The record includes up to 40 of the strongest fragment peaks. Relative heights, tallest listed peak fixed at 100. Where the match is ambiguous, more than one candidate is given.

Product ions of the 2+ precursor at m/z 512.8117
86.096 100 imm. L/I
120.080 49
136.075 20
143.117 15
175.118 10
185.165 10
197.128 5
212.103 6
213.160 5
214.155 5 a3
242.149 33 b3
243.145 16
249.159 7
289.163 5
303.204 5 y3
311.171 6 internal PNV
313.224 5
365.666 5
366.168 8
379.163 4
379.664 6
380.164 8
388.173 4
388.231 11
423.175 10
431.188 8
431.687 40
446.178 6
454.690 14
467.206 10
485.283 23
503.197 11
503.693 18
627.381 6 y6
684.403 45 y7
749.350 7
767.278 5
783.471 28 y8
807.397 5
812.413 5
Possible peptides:
1. AGIVGLPNVGK - 90%
Formula: C46H81N13O13
Monoisotopic mass: 1023.6077 Da
Mass error: +1.1 ppm
Bonds covered: 4 of 10
Residues the ladder does not order: A1-I3, L6-N8, V9-K11

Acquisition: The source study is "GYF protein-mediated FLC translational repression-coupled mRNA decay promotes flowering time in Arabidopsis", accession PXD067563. Taxonomy: Arabidopsis thaliana. Recorded for this sample: material: seedlings; time: 1 week old; genotype: gyf-1 complemented with pGYF1-GYF1-GFP; treatment: GFP-Trap pull-down; extract: GFP-Trap immunoprecipitate, on-bead digest. Proteolysis: trypsin. Data were collected with HCD fragmentation on Orbitrap Eclipse.